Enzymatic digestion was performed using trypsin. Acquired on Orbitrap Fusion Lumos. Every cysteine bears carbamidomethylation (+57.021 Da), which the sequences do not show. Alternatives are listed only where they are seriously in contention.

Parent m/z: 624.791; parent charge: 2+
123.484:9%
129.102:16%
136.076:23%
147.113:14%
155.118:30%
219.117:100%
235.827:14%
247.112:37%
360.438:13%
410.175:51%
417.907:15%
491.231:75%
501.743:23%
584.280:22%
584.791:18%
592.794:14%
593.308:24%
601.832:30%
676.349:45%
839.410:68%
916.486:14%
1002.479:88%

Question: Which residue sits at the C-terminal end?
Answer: The residue is lysine (K).

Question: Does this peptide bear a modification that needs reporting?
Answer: Yes, the peptide has oxidation on M1.

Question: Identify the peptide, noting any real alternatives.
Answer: M(+15.99)VYYGKPSCK, probability 99%

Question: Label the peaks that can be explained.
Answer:
y1-H2O	129.102
imm(Y)	136.076
y1	147.113
a2	219.117
b2	247.112
b3	410.175
y4	491.231
y8++	501.743
precursor-CH4SO++	592.794
y6	676.349
y7	839.410
y8	1002.479

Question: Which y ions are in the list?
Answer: y1, y4, y6, y7 and y8.